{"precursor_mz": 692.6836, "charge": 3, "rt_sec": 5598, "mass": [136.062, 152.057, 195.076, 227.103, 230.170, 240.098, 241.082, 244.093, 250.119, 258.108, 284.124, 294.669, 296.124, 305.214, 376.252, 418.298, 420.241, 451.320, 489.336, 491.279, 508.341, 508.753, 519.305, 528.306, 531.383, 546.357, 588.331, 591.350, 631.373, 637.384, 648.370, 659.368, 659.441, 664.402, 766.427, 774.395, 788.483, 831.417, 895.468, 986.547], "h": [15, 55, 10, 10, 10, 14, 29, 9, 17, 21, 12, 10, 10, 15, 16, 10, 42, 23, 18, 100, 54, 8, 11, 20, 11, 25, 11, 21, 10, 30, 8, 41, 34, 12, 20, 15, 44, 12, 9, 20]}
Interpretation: [TMTpro]-ALGLEES[Phospho]PEEEGK[TMTpro] (confidence 0.99)
Modifications: a TMTpro tag on the N-terminus, phosphorylation on S7 and a TMTpro tag on K13
Molecular formula: C74[13C]14H145N16[15N]4O34P
Calculated mass: 2075.0321 Da
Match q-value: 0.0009
Order not fixed by the main ion series: E6-P8
Peaks accounted for:
305.214 → whole tag
376.252 → b1
451.320 → y1
489.336 → b2
508.341 → y2
546.357 → b3
637.384 → y3
659.441 → b4
766.427 → y4
788.483 → b5
895.468 → y5
986.547 → b7-H3PO4

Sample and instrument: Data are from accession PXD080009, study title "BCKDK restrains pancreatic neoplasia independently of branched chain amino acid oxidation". Species sampled: Mus musculus. Enzyme used for proteolysis: trypsin. Note that the data were acquired on Orbitrap Fusion Lumos with HCD fragmentation.